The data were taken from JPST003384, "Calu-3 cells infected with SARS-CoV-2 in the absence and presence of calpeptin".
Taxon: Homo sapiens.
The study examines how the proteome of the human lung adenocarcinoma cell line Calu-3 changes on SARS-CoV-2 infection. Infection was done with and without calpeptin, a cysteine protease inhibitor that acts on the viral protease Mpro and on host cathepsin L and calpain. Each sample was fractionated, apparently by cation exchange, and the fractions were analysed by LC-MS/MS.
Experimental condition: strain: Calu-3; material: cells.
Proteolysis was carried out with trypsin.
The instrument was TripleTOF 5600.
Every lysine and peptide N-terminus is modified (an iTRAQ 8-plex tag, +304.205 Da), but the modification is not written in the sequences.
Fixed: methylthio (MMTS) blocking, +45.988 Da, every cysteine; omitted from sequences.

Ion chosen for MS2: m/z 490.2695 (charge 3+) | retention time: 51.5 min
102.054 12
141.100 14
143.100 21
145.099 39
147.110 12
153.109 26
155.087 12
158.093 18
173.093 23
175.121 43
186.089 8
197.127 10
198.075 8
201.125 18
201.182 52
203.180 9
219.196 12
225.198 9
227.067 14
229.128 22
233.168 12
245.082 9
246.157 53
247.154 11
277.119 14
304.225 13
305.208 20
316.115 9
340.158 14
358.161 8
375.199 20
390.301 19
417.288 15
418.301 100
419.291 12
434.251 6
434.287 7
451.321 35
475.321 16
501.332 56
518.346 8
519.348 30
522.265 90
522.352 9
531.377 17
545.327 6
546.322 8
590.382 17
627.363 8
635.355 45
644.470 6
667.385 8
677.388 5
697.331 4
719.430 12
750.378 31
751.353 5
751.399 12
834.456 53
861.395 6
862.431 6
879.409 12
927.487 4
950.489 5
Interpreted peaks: {"int TA-CO": 145.099, "y1-NH3": 158.093, "int TA": 173.093, "y1": 175.121, "y2-NH3": 229.128, "y2": 246.157, "int FE": 277.119, "int AED": 316.115, "int EDL": 358.161, "y3": 375.199, "a1": 390.301, "b1": 418.301, "b2-H2O": 501.332, "b2": 519.348, "y4": 522.265, "b3": 590.382, "y5": 635.355, "b4": 719.430, "y6": 750.378, "b5": 834.456, "y7-H2O": 861.395, "y7": 879.409}
Peptide matches:
1. LTAEDLFEAR, very strong
Share of listed intensity explained: 58%
Bond coverage: 9 of 9
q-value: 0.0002
Species: Homo sapiens
Precursor neutral mass: 1467.787 Da